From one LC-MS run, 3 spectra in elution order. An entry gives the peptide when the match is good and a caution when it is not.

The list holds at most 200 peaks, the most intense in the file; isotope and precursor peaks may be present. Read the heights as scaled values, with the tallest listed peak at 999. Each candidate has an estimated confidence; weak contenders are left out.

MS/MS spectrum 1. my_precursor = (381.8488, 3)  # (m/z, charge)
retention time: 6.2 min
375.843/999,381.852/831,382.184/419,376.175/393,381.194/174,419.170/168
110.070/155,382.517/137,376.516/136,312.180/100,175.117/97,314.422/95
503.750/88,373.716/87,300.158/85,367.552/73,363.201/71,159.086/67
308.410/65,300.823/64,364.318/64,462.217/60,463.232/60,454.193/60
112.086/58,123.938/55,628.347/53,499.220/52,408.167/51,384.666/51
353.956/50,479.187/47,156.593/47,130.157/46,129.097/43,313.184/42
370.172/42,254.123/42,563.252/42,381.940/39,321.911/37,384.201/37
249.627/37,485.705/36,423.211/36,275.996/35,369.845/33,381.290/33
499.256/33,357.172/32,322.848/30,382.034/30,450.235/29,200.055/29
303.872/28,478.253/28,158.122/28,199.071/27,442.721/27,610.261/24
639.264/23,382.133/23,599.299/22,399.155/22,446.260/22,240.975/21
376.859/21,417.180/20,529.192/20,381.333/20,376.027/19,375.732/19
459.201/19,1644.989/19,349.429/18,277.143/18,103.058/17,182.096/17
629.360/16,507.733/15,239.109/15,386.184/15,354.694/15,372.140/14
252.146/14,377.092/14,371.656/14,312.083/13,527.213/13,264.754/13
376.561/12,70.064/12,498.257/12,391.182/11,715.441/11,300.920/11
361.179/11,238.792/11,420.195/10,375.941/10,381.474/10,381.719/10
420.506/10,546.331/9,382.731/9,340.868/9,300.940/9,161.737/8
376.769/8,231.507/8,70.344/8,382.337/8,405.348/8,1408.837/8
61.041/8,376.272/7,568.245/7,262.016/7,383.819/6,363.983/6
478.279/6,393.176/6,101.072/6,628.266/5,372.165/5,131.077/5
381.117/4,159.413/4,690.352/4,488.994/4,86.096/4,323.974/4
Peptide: unassigned
Measured neutral mass: 1142.525 Da

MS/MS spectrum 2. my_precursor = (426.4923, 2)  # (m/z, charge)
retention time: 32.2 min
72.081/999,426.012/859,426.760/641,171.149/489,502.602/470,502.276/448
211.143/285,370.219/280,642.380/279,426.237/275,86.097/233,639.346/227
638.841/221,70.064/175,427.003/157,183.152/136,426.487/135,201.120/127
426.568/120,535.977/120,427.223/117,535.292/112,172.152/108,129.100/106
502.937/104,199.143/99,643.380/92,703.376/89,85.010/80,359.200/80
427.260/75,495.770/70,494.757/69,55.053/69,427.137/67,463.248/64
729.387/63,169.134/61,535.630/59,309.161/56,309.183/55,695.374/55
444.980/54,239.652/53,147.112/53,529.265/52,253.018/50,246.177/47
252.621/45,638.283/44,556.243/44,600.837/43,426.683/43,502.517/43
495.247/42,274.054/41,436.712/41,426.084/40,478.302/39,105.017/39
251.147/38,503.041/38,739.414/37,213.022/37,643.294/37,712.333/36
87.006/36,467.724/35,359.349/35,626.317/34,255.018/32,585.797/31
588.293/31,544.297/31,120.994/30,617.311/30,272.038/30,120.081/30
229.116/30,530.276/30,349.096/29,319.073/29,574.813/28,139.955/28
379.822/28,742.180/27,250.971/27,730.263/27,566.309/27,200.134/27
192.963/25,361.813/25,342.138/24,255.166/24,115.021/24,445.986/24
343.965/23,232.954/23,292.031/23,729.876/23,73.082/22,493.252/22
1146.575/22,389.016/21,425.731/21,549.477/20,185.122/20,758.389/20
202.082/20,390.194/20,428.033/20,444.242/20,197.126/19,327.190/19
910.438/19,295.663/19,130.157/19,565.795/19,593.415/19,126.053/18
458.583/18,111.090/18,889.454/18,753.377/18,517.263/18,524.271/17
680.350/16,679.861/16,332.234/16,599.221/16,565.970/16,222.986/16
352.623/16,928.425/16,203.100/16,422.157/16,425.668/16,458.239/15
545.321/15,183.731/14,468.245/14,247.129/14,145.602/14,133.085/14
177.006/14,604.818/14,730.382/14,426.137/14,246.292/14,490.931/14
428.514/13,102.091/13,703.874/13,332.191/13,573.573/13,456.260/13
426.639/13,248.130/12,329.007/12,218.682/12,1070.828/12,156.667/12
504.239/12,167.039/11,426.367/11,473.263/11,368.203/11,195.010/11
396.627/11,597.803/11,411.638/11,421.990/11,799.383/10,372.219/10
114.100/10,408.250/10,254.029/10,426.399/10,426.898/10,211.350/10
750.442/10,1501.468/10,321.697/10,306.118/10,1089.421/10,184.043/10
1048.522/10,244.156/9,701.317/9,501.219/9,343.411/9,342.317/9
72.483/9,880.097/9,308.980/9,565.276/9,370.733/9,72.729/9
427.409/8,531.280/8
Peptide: no confident match
Measured neutral mass: 850.970 Da

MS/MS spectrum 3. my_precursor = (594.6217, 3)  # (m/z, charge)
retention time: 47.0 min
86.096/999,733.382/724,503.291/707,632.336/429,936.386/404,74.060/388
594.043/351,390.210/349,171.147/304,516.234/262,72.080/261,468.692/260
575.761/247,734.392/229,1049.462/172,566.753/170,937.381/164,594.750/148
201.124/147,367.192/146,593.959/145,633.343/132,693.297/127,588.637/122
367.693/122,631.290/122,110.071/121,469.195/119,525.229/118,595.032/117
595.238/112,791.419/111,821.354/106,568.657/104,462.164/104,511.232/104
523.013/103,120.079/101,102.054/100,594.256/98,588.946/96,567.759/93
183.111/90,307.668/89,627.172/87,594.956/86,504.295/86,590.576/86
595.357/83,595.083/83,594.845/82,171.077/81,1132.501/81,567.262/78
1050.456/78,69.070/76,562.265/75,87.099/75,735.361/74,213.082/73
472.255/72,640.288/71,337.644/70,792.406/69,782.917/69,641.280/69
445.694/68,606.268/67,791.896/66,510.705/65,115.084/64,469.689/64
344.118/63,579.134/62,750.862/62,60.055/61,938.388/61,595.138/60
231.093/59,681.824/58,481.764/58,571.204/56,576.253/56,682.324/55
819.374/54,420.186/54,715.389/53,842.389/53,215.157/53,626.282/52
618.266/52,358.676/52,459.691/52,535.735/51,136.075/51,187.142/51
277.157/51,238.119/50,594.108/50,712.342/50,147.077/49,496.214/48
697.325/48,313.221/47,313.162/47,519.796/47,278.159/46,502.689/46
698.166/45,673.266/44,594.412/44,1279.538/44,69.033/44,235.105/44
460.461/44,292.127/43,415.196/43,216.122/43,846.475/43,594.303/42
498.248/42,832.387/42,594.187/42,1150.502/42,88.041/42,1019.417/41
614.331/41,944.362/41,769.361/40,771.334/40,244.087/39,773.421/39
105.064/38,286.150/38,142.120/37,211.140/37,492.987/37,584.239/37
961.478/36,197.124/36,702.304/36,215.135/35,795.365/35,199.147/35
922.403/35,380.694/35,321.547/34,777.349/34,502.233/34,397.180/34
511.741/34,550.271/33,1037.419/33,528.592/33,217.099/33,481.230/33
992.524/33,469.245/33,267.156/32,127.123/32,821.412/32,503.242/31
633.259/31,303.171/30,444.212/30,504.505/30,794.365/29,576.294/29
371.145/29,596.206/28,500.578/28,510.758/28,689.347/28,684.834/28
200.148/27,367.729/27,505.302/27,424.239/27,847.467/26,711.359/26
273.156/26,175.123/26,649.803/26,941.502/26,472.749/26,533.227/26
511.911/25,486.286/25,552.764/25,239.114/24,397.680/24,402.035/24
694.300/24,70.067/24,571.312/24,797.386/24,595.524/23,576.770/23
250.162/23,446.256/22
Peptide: unidentified
Measured neutral mass: 1780.843 Da

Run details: The sample material stems from Morus alba. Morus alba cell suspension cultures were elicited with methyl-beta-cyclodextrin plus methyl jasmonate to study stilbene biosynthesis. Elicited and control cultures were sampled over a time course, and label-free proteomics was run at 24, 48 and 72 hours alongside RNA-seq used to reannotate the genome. Experimental condition: material: suspension culture cells; extract: total protein, phenol extraction, tryptic digest; time: 72 h. enzyme=trypsin. Spectra were acquired by CID fragmentation; the instrument was 6550 iFunnel Q-TOF LC/MS.